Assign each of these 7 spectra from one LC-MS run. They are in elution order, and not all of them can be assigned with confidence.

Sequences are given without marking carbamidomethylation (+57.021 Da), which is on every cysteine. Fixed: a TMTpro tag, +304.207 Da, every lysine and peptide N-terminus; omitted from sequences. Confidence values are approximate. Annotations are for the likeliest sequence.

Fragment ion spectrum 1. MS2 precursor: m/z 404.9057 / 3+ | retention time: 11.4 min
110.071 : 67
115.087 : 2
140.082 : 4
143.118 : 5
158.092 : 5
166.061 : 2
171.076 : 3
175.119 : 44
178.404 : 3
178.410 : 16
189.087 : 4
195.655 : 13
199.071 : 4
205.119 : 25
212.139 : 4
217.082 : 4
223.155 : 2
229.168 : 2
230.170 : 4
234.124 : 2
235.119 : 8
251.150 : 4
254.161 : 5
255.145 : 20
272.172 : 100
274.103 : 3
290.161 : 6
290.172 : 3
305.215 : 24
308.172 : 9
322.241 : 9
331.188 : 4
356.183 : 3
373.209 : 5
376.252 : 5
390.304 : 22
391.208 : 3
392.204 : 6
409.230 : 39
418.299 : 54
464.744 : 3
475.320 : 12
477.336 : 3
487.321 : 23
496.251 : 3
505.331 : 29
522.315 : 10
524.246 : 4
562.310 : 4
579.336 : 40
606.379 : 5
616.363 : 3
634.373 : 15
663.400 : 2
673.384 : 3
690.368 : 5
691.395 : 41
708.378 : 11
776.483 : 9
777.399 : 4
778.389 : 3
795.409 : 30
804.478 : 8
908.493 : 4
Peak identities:
ion	m/z
imm. H	110.071
y1-NH3	158.092
y1	175.119
internal-SE-CO	189.087
internal-SE-H2O	199.071
y3 2+	205.119
internal-SE	217.082
internal-LH-CO	223.155
internal-HP	235.119
internal-LH	251.150
y2-H2O	254.161
y2-NH3	255.145
y2	272.172
internal-SEG	274.103
y5 2+	290.172
intact tag	305.215
internal-GLH	308.172
a1	390.304
y3-NH3	392.204
y3	409.230
b1	418.299
a2	477.336
b2-H2O	487.321
b2	505.331
y4	522.315
y5-NH3	562.310
y5	579.336
a3	606.379
b3-H2O	616.363
b3	634.373
a4	663.400
b4-H2O	673.384
y6-H2O	690.368
b4	691.395
y6	708.378
a5	776.483
y7-H2O	777.399
y7-NH3	778.389
y7	795.409
b5	804.478
Peptide call: ISEGLHPR [high, 99%]
Backbone bonds with an ion: 7 of 7; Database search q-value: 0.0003; Residues whose order the peaks leave open: none

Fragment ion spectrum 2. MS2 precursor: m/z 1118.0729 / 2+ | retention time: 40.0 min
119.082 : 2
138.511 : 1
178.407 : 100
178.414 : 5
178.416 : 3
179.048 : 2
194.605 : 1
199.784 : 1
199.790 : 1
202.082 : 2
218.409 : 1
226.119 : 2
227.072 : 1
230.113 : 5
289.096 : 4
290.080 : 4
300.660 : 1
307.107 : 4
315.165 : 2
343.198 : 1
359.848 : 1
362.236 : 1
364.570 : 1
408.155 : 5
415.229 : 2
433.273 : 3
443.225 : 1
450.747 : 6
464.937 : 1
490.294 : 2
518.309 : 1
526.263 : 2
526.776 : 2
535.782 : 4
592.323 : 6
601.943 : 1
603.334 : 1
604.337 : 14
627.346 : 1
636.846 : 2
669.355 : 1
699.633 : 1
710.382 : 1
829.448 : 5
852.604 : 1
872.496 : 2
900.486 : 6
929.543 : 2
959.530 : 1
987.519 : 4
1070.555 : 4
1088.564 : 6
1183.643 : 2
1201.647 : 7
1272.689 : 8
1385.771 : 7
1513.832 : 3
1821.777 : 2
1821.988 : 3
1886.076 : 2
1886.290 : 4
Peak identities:
ion	m/z
y1	179.048
y2-H2O	289.096
y2-NH3	290.080
y2	307.107
internal-SNI	315.165
internal-ITQ	343.198
b1	362.236
y3	408.155
b2	433.273
internal-LQSN	443.225
b3	490.294
b4	604.337
b6	829.448
a7	872.496
b7	900.486
b8	987.519
b9-H2O	1070.555
b9	1088.564
b10-H2O	1183.643
b10	1201.647
b11	1272.689
b12	1385.771
b13	1513.832
Peptide call: GAGNPQASTLALQSNITQC [high, 99%]
Backbone bonds with an ion: 15 of 18; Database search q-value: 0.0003; Organism: Homo sapiens; Residues whose order the peaks leave open: P5-Q6, S14-I16

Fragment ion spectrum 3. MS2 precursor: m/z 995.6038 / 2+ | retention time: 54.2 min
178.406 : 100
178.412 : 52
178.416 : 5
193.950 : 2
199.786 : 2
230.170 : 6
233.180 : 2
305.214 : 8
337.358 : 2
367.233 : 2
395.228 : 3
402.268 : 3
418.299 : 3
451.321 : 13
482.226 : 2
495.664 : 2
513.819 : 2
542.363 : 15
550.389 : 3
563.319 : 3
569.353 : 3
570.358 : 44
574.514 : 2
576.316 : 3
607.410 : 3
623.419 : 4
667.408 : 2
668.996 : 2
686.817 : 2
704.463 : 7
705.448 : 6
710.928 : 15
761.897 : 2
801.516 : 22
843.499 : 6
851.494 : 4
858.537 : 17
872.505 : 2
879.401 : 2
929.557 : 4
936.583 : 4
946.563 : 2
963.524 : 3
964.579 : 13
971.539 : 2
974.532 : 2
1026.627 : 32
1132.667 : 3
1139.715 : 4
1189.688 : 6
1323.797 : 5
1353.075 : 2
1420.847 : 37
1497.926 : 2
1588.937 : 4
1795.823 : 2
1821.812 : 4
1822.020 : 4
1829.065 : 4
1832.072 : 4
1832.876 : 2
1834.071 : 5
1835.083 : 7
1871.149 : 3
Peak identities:
ion	m/z
intact tag	305.214
internal-PPSL	395.228
b1	402.268
y1	451.321
y8 2+	513.819
a3	542.363
y2	550.389
internal-PAPPSL	563.319
b3	570.358
y3	607.410
b4	667.408
y4	704.463
y12 2+	710.928
y5	801.516
b6	851.494
y6	858.537
a7	936.583
b7-H2O	946.563
b7	964.579
y8	1026.627
b9	1132.667
y9	1139.715
b10	1189.688
y11	1323.797
y12	1420.847
y14	1588.937
Peptide call: PPAPPSLPAGPPGVK [high, 99%]
Backbone bonds with an ion: 11 of 14; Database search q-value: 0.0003; Organism: Homo sapiens; Residues whose order the peaks leave open: P2-A3, P5-S6, P8-A9

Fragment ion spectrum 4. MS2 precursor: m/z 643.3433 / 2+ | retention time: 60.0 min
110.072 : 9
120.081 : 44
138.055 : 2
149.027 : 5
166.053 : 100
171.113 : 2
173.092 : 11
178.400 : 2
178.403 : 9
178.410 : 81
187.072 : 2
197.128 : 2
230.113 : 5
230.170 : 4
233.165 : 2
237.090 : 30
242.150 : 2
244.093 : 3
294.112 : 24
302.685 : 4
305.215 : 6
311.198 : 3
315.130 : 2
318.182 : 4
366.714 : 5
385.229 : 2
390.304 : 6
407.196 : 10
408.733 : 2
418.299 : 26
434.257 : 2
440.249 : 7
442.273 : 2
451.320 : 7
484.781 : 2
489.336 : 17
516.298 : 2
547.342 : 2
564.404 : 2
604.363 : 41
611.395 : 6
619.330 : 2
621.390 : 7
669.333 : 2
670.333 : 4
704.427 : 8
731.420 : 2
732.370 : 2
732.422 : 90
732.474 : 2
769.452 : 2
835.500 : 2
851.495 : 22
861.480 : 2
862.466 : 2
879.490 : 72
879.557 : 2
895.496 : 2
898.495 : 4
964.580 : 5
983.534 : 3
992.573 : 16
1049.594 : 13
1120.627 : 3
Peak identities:
ion	m/z
imm. F	120.081
y1	166.053
internal-LG	171.113
y2-CH4SO	173.092
internal-AD	187.072
y3-CH4SO	230.113
y2	237.090
internal-LGA	242.150
internal-DQ	244.093
y3	294.112
intact tag	305.215
internal-ADQ	315.130
internal-FLG	318.182
a1	390.304
y4	407.196
b1	418.299
b2	489.336
b3	604.363
a4	704.427
b4	732.422
a5	851.495
b5-H2O	861.480
b5-NH3	862.466
b5	879.490
a6	964.580
b6	992.573
b7	1049.594
b8	1120.627
Peptide call: IADQFLGAM[Oxidation] [high, 99%]
Backbone bonds with an ion: 8 of 8; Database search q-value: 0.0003; Organism: Homo sapiens; Residues whose order the peaks leave open: none

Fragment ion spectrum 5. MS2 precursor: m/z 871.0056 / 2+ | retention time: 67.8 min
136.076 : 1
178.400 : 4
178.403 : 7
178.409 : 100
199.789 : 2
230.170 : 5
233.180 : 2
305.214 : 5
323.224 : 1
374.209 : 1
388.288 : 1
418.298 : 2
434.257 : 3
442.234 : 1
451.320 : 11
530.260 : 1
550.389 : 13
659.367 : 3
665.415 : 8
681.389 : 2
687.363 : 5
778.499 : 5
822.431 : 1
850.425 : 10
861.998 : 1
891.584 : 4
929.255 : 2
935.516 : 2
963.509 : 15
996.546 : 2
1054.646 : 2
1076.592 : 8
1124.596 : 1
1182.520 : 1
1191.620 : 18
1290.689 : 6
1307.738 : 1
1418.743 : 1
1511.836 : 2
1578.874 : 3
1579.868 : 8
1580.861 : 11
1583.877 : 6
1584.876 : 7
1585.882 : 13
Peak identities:
ion	m/z
imm. Y	136.076
intact tag	305.214
b1	434.257
y1	451.320
y2	550.389
a4	659.367
y3	665.415
b4	687.363
y4	778.499
a5	822.431
b5	850.425
prec-H2O 2+	861.998
y5	891.584
a6	935.516
b6	963.509
y6	1054.646
b7	1076.592
b8	1191.620
b9	1290.689
Peptide call: EN[Ammonia-loss]GVYLIDVK [medium, 70%]

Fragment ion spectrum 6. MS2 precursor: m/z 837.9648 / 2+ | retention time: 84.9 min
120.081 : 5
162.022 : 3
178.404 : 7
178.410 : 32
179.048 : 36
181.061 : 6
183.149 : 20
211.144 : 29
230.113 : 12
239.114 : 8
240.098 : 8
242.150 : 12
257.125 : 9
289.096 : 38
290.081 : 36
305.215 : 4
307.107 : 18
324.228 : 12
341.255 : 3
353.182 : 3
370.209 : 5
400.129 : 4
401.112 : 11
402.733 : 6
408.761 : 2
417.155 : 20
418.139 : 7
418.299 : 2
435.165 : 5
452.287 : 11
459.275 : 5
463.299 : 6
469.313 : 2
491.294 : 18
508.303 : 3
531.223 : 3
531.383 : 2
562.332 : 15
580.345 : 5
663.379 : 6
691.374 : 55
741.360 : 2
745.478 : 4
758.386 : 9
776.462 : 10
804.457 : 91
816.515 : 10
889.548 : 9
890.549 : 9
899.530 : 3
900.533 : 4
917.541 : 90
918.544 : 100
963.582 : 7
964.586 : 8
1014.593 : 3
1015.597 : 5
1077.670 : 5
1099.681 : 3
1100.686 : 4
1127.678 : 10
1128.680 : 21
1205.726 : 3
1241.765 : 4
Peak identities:
ion	m/z
y1	179.048
internal-LP-CO	183.149
internal-LP	211.144
internal-LQ	242.150
internal-QQ	257.125
y2-H2O	289.096
y2-NH3	290.081
intact tag	305.215
y2	307.107
internal-LLP	324.228
internal-LQQ	370.209
y3-H2O	417.155
y3-NH3	418.139
y3	435.165
internal-PLLQ	452.287
a1	463.299
b1	491.294
y4-NH3	531.223
b2	562.332
internal-PLLQQ	580.345
a3	663.379
b3	691.374
y6-NH3	741.360
y6	758.386
a4	776.462
b4	804.457
a5	889.548
a5 isotope	890.549
b5-H2O	899.530
b5	917.541
b5 isotope	918.544
b6	1014.593
a7	1099.681
b7	1127.678
Peptide call: WAELLPLLQQC [high, 99%]
Backbone bonds with an ion: 10 of 10; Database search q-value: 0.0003; Organism: Homo sapiens; Residues whose order the peaks leave open: none

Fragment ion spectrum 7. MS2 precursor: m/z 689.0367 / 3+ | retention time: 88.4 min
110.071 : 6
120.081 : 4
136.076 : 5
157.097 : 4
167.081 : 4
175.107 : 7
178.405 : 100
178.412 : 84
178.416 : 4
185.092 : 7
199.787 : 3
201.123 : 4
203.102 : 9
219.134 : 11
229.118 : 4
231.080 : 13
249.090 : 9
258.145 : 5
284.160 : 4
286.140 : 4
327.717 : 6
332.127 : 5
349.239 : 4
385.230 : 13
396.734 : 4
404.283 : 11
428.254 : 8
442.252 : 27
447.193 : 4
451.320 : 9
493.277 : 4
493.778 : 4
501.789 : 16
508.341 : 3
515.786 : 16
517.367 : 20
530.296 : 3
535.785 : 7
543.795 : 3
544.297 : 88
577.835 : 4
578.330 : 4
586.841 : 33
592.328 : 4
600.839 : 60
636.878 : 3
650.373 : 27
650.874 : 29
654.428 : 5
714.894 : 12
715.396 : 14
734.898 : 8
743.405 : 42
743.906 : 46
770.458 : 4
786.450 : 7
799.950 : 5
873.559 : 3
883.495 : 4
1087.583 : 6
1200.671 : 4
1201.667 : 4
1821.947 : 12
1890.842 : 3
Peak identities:
ion	m/z
imm. H	110.071
imm. F	120.081
internal-TT-CO	175.107
internal-TT-H2O	185.092
y2-H2O	201.123
internal-TT	203.102
y2	219.134
internal-VE	229.118
internal-M[Oxidation]T-H2O	231.080
internal-M[Oxidation]T	249.090
internal-VEG	286.140
b3 2+	327.717
b4 2+	385.230
b1	404.283
b5 2+	442.252
internal-EGLM[Oxidation]	447.193
b6 2+	515.786
b2	517.367
b7-NH3 2+	535.785
b7 2+	544.297
b8-NH3 2+	592.328
b8 2+	600.839
b9 2+	650.373
b9 2+ isotope	650.874
b3	654.428
b10 2+	714.894
b10 2+ isotope	715.396
b11-NH3 2+	734.898
b11 2+	743.405
b11 2+ isotope	743.906
b12 2+	799.950
b5	883.495
b7	1087.583
b8	1200.671
b8 isotope	1201.667
Peptide call: VIHDNFGIVEGLM[Oxidation]TTV [high, 99%]
Backbone bonds with an ion: 13 of 15; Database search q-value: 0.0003; Organism: Homo sapiens; Residues whose order the peaks leave open: M13-T14, T15-V16

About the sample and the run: Sample from Homo sapiens. Recorded for this sample: strain: HCT116; material: cell lysate; extract: soluble fraction after 48-58 °C heat gradient; multiplexed treatments: water control, O-acetyl-ADP-ribose, ADP-ribose, nicotinamide, NAD, AMP (1 mM each). Peptides were produced with trypsin as the protease. Spectra from Orbitrap Fusion Lumos, fragmentation method HCD.